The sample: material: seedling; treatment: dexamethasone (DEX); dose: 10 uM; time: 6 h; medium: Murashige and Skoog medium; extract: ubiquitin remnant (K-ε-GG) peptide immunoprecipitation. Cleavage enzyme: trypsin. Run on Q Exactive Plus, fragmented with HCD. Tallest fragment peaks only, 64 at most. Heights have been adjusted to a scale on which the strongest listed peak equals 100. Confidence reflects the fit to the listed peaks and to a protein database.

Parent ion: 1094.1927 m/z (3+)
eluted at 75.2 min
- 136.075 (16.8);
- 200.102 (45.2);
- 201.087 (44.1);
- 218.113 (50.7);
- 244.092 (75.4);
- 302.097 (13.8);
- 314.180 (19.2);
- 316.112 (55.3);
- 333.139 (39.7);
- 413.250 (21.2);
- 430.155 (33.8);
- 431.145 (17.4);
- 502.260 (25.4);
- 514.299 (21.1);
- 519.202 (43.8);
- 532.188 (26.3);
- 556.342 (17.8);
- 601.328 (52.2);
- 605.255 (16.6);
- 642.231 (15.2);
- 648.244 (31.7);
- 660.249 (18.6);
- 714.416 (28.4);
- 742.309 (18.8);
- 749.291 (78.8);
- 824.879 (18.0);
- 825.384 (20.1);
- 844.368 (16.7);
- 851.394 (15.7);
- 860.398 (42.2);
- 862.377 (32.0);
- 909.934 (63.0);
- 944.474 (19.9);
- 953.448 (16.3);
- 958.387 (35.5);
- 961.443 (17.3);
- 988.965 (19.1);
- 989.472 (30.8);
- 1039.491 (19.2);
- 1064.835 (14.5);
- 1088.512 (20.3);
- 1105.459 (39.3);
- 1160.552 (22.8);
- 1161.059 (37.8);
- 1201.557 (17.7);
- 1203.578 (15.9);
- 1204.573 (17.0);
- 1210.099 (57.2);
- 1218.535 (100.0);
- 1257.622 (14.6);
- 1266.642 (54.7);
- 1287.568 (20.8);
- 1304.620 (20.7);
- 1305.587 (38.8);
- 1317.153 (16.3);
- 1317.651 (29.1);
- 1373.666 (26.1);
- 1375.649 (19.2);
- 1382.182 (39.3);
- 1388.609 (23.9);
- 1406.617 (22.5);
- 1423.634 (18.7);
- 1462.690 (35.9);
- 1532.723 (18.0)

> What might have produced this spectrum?
SPYQEHTDFLSTK[+114.0429]AVSATK[+114.0429]VITEGEDQA
Posterior probability: 85%
Not ruled out: none

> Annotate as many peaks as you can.
ion	m/z
Y immonium	136.075
y2-18	200.102
y2-17	201.087
y2	218.113
int DQ	244.092
int GED	302.097
int K[+114.0429]A	314.180
y3-17	316.112
y3	333.139
int K[+114.0429]AV	413.250
int GEDQ	430.155
int STK[+114.0429]A	502.260
int TK[+114.0429]AV	514.299
y5	519.202
int TK[+114.0429]VI	556.342
b5	605.255
y6	648.244
b6	742.309
y7	749.291
b13(2+)	824.879
b13(2+)+i	825.384
y8-18	844.368
b14-18(2+)	851.394
b14(2+)	860.398
y8	862.377
b15(2+)	909.934
b16(2+)	953.448
b8	958.387
y9	961.443
b17(2+)	988.965
b17(2+)+i	989.472
b18(2+)	1039.491
parent-17(3+)	1088.512
b9	1105.459
b19(2+)	1160.552
b19(2+)+i	1161.059
y10	1203.578
y10+i	1204.573
b20(2+)	1210.099
b10	1218.535
b21-18(2+)	1257.622
b21(2+)	1266.642
b11-18	1287.568
y11	1304.620
b22(2+)	1317.153
b22(2+)+i	1317.651
y12	1375.649
b12-18	1388.609
b12	1406.617
y13	1462.690

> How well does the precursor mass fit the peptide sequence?
Referenced to the computed m/z of 1094.1917, the error is +1.0 ppm.